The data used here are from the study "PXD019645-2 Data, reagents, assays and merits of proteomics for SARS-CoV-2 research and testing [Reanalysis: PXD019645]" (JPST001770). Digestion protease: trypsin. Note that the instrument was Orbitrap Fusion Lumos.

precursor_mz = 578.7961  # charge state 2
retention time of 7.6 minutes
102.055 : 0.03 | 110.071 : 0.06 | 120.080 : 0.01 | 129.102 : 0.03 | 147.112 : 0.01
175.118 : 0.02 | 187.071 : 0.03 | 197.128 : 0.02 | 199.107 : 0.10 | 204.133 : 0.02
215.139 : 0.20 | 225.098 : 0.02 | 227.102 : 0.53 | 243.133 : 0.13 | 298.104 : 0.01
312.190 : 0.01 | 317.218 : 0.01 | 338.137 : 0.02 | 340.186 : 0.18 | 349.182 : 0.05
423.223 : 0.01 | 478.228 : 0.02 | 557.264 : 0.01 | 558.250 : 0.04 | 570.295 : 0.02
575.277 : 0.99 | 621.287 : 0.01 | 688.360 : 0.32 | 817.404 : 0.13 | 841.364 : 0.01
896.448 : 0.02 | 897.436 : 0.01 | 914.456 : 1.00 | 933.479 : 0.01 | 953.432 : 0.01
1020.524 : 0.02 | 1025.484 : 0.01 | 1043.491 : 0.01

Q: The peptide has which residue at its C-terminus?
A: Arginine [R].

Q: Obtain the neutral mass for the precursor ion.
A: Neutral mass = 2 × (m/z − 1.00728) = 1155.578 Da.

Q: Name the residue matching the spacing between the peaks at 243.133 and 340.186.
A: The gap comes to 97.053. The residue that fits is proline (P), residue mass 97.053.

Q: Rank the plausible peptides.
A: IEPEIPESSR
Estimated probability: 99%
Could also be: none found

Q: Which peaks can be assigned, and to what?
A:
175.12	y1+
349.18	y3+
478.23	y4+
575.28	y5+
688.36	y6+
817.40	y7+
914.46	y8+
1043.49	y9+
243.13	b2+
340.19	b3+
557.26	y5-H2O+
558.25	y5-NH3+
896.45	y8-H2O+
897.44	y8-NH3+
1025.48	y9-H2O+
215.14	a2+
312.19	a3+
199.11	internal EP-CO
227.10	internal EP
102.06	imm(E)

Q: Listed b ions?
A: b2 and b3.

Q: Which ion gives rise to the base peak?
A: m/z 914.456, ion y8+, the last 8 residues (PEIPESSR), charge 1+.

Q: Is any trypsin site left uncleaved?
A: No.

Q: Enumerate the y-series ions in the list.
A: y1, y3, y4, y5, y6, y7, y8 and y9.